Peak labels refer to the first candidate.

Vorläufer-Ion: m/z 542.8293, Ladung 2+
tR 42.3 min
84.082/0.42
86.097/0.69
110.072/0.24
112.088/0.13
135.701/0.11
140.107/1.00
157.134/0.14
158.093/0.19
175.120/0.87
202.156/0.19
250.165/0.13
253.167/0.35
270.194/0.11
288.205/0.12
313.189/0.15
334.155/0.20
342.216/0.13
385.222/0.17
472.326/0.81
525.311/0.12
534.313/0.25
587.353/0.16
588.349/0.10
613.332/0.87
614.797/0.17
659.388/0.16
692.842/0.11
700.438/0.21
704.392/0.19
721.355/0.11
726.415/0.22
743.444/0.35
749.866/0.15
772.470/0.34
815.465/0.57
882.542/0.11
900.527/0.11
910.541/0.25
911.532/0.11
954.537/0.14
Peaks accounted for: 86.097 -> L/I immonium; 112.088 -> R-NH3 immonium; 158.093 -> y1-NH3+; 175.120 -> y1+; 253.167 -> b2-NH3+; 270.194 -> b2+; 342.216 -> y2-NH3+; 385.222 -> b3+; 472.326 -> y3+; 534.313 -> prec-NH3++; 587.353 -> y4+; 613.332 -> b5+; 700.438 -> y5+; 726.415 -> b6+; 815.465 -> y6+; 882.542 -> a7+; 910.541 -> b7+; 954.537 -> y7-NH3+
Potential peptides:
#1 IRDIDLK(prop)R (0.90)
Elemental formula: C47H85N15O14
Intensity explained: 57%
Backbone bonds with an ion: 6 of 7
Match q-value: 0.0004
Protein match: Serine/arginine-rich splicing factor 5 (SRSF5, Q13243)
Protein's organism: Homo sapiens
Precursor neutral mass: 1083.644 Da
Order taken from the database: I1-R2

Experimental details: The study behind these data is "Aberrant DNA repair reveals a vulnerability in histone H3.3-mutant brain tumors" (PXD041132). Biological source: Homo sapiens. The sample: strain: U2OS; material: cells (histone gel bands from total extract). Proteins were proteolysed with trypsin. Which instrument and fragmentation? Q Exactive HF and HCD.